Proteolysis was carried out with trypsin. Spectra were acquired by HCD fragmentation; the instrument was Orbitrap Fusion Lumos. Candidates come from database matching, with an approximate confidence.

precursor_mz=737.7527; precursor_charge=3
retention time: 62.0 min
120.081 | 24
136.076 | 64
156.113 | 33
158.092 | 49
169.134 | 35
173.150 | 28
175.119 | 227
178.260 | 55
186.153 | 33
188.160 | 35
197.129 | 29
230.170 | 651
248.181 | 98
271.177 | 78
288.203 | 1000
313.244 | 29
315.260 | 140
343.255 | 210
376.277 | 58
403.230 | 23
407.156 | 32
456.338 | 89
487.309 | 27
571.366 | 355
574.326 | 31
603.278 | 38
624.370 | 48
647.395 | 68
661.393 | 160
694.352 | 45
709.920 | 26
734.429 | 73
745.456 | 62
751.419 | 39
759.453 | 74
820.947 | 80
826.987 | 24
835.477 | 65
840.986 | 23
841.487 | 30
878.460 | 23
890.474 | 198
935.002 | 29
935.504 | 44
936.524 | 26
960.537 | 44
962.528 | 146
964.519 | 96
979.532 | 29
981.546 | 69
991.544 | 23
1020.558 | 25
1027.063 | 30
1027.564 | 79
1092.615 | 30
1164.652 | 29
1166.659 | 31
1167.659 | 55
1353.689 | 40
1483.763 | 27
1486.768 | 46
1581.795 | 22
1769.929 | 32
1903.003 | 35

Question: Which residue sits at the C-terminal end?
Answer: Arginine (R)

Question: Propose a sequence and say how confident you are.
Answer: [TMT6plex]-LLDYTEK[TMT6plex]PVYQDLR
Est. probability: 0.99

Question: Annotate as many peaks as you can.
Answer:
  136.076 Y immonium
  158.092 y1-NH3
  169.134 internal-PV-CO
  175.119 y1
  197.129 internal-PV
  230.170 tag ion
  271.177 y2-NH3
  288.203 y2
  315.260 a1
  343.255 b1
  403.230 y3
  407.156 internal-YQD
  456.338 b2
  487.309 internal-EK[TMT6plex]
  571.366 b3
  603.278 internal-PVYQD
  624.370 y8^2+
  661.393 b7^2+
  694.352 y5
  709.920 b8^2+
  734.429 b4
  751.419 internal-YTEK[TMT6plex]
  759.453 b9^2+
  820.947 y11^2+
  835.477 b5
  840.986 b10^2+
  841.487 b10^2+ M+1
  878.460 y12^2+
  890.474 y7
  935.002 y13^2+
  935.504 y13^2+ M+1
  936.524 a6
  962.528 b12^2+
  964.519 b6

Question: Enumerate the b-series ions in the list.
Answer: b1, b2, b3, b4, b5, b6, b7, b8, b9, b10 and b12.

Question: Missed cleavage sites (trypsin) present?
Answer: Zero.

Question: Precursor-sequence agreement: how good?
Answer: Theory gives m/z 737.7524; the error is then +0.5 ppm.